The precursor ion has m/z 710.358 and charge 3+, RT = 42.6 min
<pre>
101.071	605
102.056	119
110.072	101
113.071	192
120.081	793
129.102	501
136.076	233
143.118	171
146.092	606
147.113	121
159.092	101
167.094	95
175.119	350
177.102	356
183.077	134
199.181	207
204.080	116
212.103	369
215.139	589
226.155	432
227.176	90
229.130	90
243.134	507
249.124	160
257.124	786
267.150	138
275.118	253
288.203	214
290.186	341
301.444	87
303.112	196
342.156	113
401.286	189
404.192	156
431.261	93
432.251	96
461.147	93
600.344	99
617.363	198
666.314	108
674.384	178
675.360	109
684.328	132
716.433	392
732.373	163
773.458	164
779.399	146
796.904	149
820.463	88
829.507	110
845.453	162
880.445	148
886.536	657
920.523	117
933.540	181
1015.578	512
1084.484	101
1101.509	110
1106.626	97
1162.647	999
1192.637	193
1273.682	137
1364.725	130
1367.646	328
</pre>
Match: LEFFPKPNEFTLENFEK
Confidence: good
Modifications: none
Chemical formula: C102H145N21O29
Monoisotopic mass: 2128.0517 Da
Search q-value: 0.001
From protein: Aromatase (CYP19A1, O46512)
Protein's organism: Equus caballus
Residues the ladder does not order: L1-E2, F3-K6, P7-F10, N14-E16
Labelled peaks:
147.113	y1
666.314	y5
779.399	y6
880.445	y7
1367.646	y11
684.328	y11++
243.134	b2
732.373	b12++
796.904	b13++
129.102	y1-H2O
215.139	a2
102.056	imm(E)
120.081	imm(F)

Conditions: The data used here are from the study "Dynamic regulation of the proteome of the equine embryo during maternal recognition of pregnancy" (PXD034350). Derived from Equus caballus. Embryo samples concentrated on 10K Amicon filters, short SDS-PAGE, in-gel reduction, alkylation, LysC and trypsin digestion; nano-LC on a 50 cm C18 EasySpray column coupled to a Q Exactive HF-X, data-dependent acquisition, MaxQuant analysis. Sample conditions: material: embryo (conceptus). The sample was digested using trypsin. Tandem mass spectra were obtained by HCD.